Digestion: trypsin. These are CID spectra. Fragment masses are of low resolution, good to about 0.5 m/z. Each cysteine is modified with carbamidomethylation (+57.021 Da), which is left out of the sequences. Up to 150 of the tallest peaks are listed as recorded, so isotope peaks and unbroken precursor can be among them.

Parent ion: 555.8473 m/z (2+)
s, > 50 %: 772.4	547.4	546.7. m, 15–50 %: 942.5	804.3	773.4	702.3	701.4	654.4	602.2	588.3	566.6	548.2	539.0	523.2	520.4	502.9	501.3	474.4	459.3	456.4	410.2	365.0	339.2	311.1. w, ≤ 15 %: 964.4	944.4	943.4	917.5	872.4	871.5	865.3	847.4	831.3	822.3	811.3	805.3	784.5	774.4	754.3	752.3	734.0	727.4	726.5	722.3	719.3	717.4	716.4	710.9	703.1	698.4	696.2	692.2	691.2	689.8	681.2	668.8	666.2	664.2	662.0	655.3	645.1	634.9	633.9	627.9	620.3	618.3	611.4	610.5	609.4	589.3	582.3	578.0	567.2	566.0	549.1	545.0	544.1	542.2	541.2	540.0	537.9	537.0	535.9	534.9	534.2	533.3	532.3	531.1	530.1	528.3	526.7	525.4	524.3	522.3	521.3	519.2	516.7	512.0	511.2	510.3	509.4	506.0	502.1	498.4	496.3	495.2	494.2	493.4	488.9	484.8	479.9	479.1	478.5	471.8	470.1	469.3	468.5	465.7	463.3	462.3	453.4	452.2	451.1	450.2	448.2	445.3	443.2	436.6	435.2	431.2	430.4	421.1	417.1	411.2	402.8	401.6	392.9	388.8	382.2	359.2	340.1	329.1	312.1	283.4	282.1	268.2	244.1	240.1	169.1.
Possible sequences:
1) APAVAISAALVK | firm
Formula: C51H91N13O14
Explained intensity: 35%
Bond coverage: 10 of 11
Stretches of unproven order: L10-V11
What each peak is: 169.1 b2; 240.1 b3; 311.1 a4; 339.2 b4; 359.2 y3; 382.2 a5; 410.2 b5; 411.2 b5 13C; 501.3 y5; 520.4 y11^2; 523.2 b6; 524.3 b6 13C; 546.7 precursor-H2O^2; 588.3 y6; 589.3 y6 13C; 681.2 b8; 701.4 y7; 702.3 y7 13C; 752.3 b9; 772.4 y8; 773.4 y8 13C; 847.4 b10-H2O; 871.5 y9; 872.4 y9 13C; 942.5 y10; 943.4 y10 13C; 964.4 b11